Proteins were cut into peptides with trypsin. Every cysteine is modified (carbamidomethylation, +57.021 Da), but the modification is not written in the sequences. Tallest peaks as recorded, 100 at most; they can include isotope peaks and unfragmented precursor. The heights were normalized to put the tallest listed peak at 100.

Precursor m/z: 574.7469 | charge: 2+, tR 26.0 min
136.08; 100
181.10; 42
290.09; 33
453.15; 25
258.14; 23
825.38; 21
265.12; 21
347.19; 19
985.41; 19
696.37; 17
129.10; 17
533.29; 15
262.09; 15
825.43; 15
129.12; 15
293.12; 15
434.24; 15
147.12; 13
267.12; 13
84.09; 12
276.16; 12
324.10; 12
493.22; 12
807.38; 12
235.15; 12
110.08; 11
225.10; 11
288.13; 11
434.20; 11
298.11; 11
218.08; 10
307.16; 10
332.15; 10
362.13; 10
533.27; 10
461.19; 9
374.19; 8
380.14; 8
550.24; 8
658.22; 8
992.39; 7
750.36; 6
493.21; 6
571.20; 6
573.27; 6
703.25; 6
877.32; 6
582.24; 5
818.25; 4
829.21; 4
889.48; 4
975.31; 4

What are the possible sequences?
YCEYVSAEK
Chance of being right: 99%

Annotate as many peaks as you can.
Imm-Y = 136.08, b3 = 453.15, y2-H2O = 258.14, y7 = 825.38, EY-CO internal = 265.12, y3 = 347.19, y8 = 985.41, y6 = 696.37, y1-H2O = 129.10, y5 = 533.29, EY internal = 293.12, y4 = 434.24, y1 = 147.12, y2 = 276.16, b2 = 324.10, y8 2+ = 493.22, y7-H2O = 807.38